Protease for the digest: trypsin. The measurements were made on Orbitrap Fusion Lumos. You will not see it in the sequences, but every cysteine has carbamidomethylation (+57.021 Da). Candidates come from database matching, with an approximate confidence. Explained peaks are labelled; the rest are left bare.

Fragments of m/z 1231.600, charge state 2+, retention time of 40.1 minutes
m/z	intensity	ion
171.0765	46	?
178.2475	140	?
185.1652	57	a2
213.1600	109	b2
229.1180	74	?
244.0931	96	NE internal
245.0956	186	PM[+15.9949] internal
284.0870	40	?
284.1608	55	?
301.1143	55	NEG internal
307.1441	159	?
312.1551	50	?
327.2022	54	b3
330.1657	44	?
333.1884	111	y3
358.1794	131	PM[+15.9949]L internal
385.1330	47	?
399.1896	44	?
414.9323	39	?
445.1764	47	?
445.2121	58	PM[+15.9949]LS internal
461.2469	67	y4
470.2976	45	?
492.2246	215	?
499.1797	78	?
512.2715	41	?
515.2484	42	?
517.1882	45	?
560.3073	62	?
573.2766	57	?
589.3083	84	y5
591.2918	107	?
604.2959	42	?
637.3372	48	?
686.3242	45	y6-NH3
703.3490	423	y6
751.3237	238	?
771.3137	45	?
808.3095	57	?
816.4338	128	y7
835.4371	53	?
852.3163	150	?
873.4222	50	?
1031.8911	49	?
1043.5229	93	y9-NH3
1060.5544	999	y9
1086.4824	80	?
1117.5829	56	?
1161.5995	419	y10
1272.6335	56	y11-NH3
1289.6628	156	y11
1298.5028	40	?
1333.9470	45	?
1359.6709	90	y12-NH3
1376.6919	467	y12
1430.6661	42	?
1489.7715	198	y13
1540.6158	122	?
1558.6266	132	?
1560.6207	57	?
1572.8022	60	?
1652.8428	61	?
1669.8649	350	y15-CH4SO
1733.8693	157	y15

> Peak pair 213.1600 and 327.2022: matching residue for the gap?
The gap comes to 114.0422. The residue that fits is asparagine (N), residue mass 114.0429.

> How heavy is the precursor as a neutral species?
2461.185 Da; that is (m/z − 1.00728) times 2.

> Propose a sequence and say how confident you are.
1. VLNEGTDPM[+15.9949]LSQTPFINQQTGR (95%)

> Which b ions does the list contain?
b2 and b3.

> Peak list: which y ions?
y3, y4, y5, y6, y7, y9, y10, y11, y12, y13 and y15.

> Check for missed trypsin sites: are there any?
There are none.